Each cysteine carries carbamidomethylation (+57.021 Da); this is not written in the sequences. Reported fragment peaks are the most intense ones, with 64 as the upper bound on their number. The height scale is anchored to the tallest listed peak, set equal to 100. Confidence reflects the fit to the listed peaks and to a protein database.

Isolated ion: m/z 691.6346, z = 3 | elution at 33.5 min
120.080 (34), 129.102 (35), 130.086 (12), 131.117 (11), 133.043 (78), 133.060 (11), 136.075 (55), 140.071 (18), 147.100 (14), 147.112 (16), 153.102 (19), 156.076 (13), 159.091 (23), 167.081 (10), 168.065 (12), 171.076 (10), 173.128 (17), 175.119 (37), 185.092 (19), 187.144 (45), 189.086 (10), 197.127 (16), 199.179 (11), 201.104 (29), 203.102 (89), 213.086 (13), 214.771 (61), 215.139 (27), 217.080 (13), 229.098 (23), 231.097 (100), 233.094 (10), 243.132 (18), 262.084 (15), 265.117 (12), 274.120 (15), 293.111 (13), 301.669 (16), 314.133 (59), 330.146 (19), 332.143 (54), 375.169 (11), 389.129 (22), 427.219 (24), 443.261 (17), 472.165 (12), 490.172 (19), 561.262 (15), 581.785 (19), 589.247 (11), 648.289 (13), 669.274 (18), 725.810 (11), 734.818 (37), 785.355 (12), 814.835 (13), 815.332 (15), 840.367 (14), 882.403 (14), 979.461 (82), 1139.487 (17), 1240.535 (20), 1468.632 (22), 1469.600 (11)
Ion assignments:
* 561.262 = y4
* 648.289 = y5 +S
* 785.355 = y6 +H
* 882.403 = y7 +P
* 979.461 = y8 +P
* 1139.487 = y9 +C
* 1240.535 = y10 +T
* 1468.632 = y12 +PM
* 734.818 = y12^2+
* 814.835 = y13^2+ +C
* 231.097 = b2 +TE
* 332.143 = b3 +T
* 243.132 = y2-H2O
* 725.810 = y12-H2O^2+
* 213.086 = b2-H2O
* 314.133 = b3-H2O
* 427.219 = b4-H2O
* 815.332 = b7-H2O
* 203.102 = a2
* 187.144 = internal TL-CO
* 197.127 = internal TL-H2O
* 201.104 = internal PM-CO
* 215.139 = internal TL
* 229.098 = internal PM
* 233.094 = internal MT
* 262.084 = internal TC
* 265.117 = internal YE-CO
* 274.120 = internal LC
* 293.111 = internal YE
* 330.146 = internal PMT
* 375.169 = internal TLC
* 389.129 = internal CPM
* 133.043 = immonium C(cam)
* 136.075 = immonium Y
Ranking:
1. TETLCPMTCPPHSHYEL	confident
Modifications: only the fixed ones | Error: +0.9 ppm | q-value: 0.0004 | Protein: Mucin-2 (Fcgbpl1, E9PVG8) | Location: 710-726 | Species: Mus musculus | Precursor neutral mass: 2071.882 Da | Termini: one end was not made by the enzyme

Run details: organism=Mus musculus. The sample: material: prostate tissue small extracellular vesicles; extract: ultracentrifugation with iodixanol density cushion. Enzyme used for proteolysis: trypsin. Setup: Q Exactive HF, HCD.